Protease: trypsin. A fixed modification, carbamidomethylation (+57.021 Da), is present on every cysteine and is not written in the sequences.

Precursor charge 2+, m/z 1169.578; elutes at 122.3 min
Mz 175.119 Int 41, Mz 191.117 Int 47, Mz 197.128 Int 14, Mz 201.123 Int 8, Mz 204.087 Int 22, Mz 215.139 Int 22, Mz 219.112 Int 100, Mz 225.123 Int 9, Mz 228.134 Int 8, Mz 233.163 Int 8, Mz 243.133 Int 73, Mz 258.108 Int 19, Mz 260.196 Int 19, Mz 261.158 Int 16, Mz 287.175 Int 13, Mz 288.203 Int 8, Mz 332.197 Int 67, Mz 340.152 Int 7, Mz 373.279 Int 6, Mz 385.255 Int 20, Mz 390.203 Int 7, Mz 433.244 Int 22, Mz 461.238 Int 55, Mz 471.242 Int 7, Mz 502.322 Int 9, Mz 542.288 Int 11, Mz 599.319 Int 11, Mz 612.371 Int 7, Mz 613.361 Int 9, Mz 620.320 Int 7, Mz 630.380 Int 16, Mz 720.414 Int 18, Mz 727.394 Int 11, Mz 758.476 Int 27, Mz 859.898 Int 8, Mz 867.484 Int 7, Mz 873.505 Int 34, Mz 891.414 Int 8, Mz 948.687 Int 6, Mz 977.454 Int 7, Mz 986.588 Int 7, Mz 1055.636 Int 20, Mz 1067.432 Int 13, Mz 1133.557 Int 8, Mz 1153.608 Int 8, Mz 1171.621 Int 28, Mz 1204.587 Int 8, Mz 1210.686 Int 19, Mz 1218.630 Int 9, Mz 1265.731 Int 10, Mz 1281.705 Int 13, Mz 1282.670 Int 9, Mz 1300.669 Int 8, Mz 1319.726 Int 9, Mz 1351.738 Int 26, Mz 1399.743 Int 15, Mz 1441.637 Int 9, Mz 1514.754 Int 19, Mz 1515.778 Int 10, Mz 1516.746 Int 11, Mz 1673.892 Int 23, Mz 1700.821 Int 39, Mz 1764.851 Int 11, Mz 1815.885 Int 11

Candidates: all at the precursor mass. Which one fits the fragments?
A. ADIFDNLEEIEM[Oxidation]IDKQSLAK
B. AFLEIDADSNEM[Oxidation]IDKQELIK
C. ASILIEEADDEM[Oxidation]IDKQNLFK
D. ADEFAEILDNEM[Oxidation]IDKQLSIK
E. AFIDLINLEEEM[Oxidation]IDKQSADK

Answer B: AFLEIDADSNEM[Oxidation]IDKQELIK.

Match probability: 0.99
Marked peaks:
y2: 260.196
y3: 373.279
y4: 502.322
y5: 630.380
y6: 758.476
y7: 873.505
y8: 986.588
b2: 219.112
b3: 332.197
b4: 461.238
y5-H2O: 612.371
y5-NH3: 613.361
y12-CH4SO: 1399.743
y15-CH4SO: 1700.821
a2: 191.117
a4: 433.244
int. FLE: 390.203
int. LEID: 471.242